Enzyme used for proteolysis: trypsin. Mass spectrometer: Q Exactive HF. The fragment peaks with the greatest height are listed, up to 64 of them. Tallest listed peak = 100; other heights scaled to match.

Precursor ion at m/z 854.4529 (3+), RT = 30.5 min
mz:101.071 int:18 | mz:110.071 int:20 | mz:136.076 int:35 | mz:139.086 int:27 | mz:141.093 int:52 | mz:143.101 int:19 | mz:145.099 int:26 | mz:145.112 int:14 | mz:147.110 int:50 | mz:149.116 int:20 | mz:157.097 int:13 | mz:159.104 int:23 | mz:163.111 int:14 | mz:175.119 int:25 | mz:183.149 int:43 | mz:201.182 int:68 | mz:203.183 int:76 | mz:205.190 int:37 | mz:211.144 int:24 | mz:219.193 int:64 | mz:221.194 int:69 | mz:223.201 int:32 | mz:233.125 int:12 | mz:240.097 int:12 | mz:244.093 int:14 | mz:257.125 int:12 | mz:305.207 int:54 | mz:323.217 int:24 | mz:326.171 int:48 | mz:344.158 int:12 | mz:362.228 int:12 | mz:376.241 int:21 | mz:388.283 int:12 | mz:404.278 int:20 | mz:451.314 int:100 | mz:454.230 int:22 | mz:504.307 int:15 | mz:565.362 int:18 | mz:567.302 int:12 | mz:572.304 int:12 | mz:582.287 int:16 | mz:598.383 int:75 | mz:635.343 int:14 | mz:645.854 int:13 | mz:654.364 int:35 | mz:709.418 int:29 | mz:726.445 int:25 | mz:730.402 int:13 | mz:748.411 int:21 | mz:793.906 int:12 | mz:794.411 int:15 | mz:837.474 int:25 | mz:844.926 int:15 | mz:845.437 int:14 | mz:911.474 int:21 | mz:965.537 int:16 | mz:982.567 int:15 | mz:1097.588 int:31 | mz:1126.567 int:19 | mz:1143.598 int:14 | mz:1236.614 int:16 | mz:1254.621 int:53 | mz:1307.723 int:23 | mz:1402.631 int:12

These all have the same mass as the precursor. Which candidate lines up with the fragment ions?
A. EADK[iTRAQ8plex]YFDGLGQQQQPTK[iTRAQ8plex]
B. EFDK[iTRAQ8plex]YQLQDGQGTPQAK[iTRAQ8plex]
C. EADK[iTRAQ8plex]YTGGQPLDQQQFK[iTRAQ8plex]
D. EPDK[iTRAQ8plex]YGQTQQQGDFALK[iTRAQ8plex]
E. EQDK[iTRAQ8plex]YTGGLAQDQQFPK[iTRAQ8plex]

Option C.

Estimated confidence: 99%
Peak annotations: 451.314 [y1] | 598.383 [y2] | 726.445 [y3] | 982.567 [y5] | 1097.588 [y6] | 1307.723 [y8] | 654.364 [y8++] | 748.411 [b4] | 911.474 [b5] | 1126.567 [b8] | 1254.621 [b9] | 709.418 [y3-NH3] | 837.474 [y4-NH3] | 965.537 [y5-NH3] | 645.854 [y8-NH3++] | 730.402 [b4-H2O] | 1236.614 [b9-H2O] | 326.171 [internal PLD] | 344.158 [internal TGGQ] | 454.230 [internal QPLD] | 582.287 [internal PLDQQ] | 101.071 [Imm-Q] | 136.076 [Imm-Y]